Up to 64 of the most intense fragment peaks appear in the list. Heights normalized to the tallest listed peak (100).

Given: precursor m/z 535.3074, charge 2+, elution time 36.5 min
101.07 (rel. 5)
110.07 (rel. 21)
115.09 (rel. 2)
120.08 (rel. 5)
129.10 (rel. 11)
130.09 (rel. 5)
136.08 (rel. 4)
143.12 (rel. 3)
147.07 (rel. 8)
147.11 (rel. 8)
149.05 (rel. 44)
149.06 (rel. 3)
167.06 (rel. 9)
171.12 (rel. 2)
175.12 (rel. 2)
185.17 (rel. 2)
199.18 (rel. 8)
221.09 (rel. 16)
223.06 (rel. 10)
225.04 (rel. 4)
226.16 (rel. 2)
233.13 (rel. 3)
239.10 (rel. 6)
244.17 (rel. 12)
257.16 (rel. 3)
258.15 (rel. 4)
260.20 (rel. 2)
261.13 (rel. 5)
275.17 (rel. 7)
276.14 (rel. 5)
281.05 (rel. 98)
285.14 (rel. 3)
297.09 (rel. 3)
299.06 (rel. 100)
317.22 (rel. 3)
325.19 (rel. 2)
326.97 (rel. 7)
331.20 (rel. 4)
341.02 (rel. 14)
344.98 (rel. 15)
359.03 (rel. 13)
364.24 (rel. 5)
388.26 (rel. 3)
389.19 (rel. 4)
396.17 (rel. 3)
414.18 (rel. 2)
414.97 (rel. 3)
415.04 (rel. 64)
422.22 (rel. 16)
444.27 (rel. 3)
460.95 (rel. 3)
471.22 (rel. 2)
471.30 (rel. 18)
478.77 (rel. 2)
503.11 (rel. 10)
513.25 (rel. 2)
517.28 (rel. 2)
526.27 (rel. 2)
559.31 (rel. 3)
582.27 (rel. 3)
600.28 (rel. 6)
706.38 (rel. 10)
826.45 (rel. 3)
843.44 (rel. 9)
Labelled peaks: {"y1": 147.11, "y2": 244.17, "y3": 331.20, "y5": 559.31, "y6": 706.38, "y7": 843.44, "y7++": 422.22, "y8++": 478.77, "b3": 364.24, "b7": 826.45, "y1-H2O": 129.10, "y1-NH3": 130.09, "y2-H2O": 226.16, "a2": 199.18, "immonium H": 110.07, "immonium F": 120.08}
Assignment: IIHFEVSPK
Confidence in the match: 95%
Alternative assignments: none
Elemental formula: C51H80N12O13
Intensity explained: 19%
Cleavages seen: 7 of 8
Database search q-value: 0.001
Protein: Acetolactate synthase catalytic subunit, mitochondrial (ILV2, P07342)
Location: 403-411
Species: Saccharomyces cerevisiae
Precursor neutral mass: 1068.600 Da
Termini: one end was not made by the enzyme

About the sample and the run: Sampled organism(s): Saccharomyces cerevisiae. Sample conditions: material: mitochondria; genotype: wild type; method: Orbitrap Exploris 480, DDA positive mode. The proteins were cleaved with trypsin. Fragmentation was carried out by HCD.